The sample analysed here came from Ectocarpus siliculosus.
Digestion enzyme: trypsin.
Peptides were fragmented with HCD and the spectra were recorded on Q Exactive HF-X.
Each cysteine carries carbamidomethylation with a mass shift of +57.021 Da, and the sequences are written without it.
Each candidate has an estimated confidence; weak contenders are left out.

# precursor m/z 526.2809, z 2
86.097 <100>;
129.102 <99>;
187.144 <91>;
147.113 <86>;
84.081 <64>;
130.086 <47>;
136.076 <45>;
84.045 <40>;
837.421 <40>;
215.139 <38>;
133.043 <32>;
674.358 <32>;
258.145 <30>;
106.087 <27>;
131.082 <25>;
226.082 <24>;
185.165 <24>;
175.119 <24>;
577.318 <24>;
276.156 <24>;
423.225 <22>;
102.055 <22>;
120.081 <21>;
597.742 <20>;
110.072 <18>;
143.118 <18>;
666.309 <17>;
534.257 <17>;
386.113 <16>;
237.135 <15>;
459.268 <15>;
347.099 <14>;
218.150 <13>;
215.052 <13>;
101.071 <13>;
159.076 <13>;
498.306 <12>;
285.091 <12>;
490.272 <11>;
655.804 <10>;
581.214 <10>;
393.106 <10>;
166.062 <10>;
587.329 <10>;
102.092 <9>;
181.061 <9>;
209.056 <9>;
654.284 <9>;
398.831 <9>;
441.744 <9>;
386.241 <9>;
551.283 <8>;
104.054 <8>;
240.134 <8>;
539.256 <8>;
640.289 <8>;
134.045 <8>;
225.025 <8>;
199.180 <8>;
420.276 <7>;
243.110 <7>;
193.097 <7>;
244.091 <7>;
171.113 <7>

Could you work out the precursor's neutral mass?
1050.547 Da, from (m/z − 1.00728) × 2.

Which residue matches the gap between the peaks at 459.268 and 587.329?
The two peaks differ by 128.061; this matches glutamine (Q), residue mass 128.059.

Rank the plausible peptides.
1) TLYSQGGIGR (confidence 99%)

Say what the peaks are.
{"Q-NH3 immonium": 84.045, "L/I immonium": 86.097, "Q immonium": 101.071, "Y immonium": 136.076, "y1": 175.119, "a2": 187.144, "b2": 215.139, "int QGG": 243.110, "y5": 459.268, "y6": 587.329, "y7": 674.358, "y8": 837.421}

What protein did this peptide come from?
Mitochondrial carrier protein (Esi_0132_0023, D8LEK6), residues 64 to 73.